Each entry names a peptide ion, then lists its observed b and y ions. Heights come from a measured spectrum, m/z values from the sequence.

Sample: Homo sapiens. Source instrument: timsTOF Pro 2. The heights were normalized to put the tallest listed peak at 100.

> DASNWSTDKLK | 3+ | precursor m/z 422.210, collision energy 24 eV
346.20 48 y6++
388.29 50 y3
496.26 73 y8++
503.32 53 y4
539.78 73 y9++
575.30 55 y10++
604.37 59 y5
691.40 73 y6
877.48 100 y7
991.52 38 y8

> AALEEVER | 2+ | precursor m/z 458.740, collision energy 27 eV
385.21 13 b4
403.23 19 y3
514.25 11 b5
532.27 57 y4
613.32 14 b6
661.32 100 y5
774.40 100 y6
845.44 31 y7

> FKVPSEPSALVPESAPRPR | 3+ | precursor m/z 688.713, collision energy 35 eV
276.17 27 b2
280.17 4 b5++
342.20 17 y6++
375.24 28 b3
455.25 12 y8++
525.33 9 y4
561.32 14 y10++
596.36 8 y5
596.84 10 y11++
626.85 13 b12++
640.36 8 y12++
683.39 9 y6
688.37 9 b6
688.89 35 y13++
691.37 11 b13++
753.41 4 y14++
785.42 7 b7
796.92 8 y15++
812.44 8 y7
845.45 100 y16++
894.98 39 y17++
896.98 12 b17++
909.49 17 y8
943.49 9 b9
945.51 2 b18++
1008.56 6 y9
1121.64 8 y10
1155.64 2 b11
1376.76 4 y13

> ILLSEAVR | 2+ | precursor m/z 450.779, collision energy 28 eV
227.18 8 b2
340.26 6 b3
345.22 4 y3
474.27 10 y4
561.30 61 y5
674.38 100 y6
787.47 18 y7

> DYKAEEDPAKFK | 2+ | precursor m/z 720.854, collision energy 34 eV
294.18 55 y2
478.23 67 b4
590.37 39 y5
607.27 83 b5
705.39 47 y6
736.31 54 b6
834.44 44 y7
851.34 50 b7
963.48 19 y8
1034.52 100 y9
1147.53 40 b10
1294.59 31 b11

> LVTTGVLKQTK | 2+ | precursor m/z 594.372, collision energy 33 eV
213.16 7 b2
248.16 5 y2
314.21 12 b3
376.22 9 y3
415.26 4 b4
472.28 4 b5
504.31 30 y4
571.34 7 b6
617.40 22 y5
684.43 3 b7
716.47 21 y6
773.49 40 y7
812.52 4 b8
874.54 35 y8
940.58 7 b9
975.58 100 y9
1041.63 3 b10
1074.65 4 y10

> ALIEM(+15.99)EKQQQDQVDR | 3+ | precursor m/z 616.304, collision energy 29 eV
290.15 12 y2
298.21 17 b3
380.68 15 y6++
389.21 24 y3
427.26 17 b4
508.74 3 y8++
517.27 22 y4
544.28 25 b9++
572.79 38 y9++
574.29 17 b5
632.30 20 y5
637.31 12 y10++
665.82 20 b11++
703.33 16 b6
710.83 23 y11++
729.85 17 b12++
760.36 42 y6
775.35 100 y12++
831.43 17 b7
831.89 58 y13++
888.42 3 y7
888.43 3 y14++
959.49 14 b8
1016.48 8 y8
1087.55 7 b9

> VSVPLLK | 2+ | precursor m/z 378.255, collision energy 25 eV
260.20 20 y2
373.28 5 y3
383.23 8 b4
470.33 100 y4
496.31 21 b5
569.40 22 y5
656.43 69 y6

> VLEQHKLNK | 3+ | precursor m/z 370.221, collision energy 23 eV
261.16 35 y2
374.24 58 y3
384.23 28 y6++
448.75 28 y7++
502.33 11 y4
505.29 100 y8++
639.39 54 y5
735.41 45 b6
767.45 75 y6
896.49 44 y7

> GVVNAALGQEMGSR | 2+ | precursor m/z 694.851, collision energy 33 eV
256.17 44 b3
319.17 38 y3
370.21 33 b4
441.25 69 b5
512.28 39 b6
579.26 25 y5
625.37 44 b7
682.39 18 b8
707.31 45 y6
764.34 100 y7
810.45 45 b9
877.42 55 y8
939.49 36 b10
948.46 39 y9
1019.49 40 y10
1133.54 36 y11
1232.61 8 y12

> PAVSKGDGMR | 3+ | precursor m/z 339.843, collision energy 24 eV
268.12 14 y5++
306.16 9 y2
332.17 25 y6++
355.20 20 b4
363.18 28 y3
375.68 18 y7++
422.21 14 b9++
425.22 21 y8++
460.73 34 y9++
478.21 17 y4
535.23 74 y5
540.31 11 b6
663.32 53 y6
750.36 100 y7
849.42 6 y8

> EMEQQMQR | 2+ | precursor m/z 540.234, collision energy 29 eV
303.18 60 y2
434.22 58 y3
562.28 72 y4
646.25 42 b5
690.34 100 y5
819.38 47 y6
950.42 17 y7

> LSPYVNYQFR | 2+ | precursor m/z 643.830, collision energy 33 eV
298.18 27 b3
322.19 25 y2
450.25 53 y3
461.24 40 b4
560.31 20 b5
613.31 27 y4
727.35 97 y5
826.42 100 y6
989.48 55 y7
1086.54 44 y8
1173.57 15 y9

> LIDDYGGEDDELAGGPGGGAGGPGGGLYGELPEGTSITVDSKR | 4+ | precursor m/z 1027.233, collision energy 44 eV
390.25 26 y3
457.23 38 b4
596.81 48 y11++
604.34 39 y5
620.29 30 b5
645.34 100 y12++
677.31 8 b6
701.88 31 y13++
705.39 10 y6
794.91 38 y15++
863.38 63 b8
876.44 62 y16++
905.51 32 y8
932.99 26 y17++
961.50 76 y18++
978.41 71 b9
990.01 12 y19++
1006.55 37 y9
1018.52 28 y20++
1063.57 42 y10
1067.04 41 y21++
1093.43 22 b10
1095.56 38 y22++
1124.07 31 y23++
1159.58 67 y24++
1188.10 39 y25++
1216.61 22 y26++
1222.47 45 b11
1289.67 35 y12
1293.64 47 y28++
1322.15 57 y29++
1335.56 39 b12
1350.66 36 y30++
1402.75 9 y13
1406.60 8 b13
1463.62 62 b14
1520.64 40 b15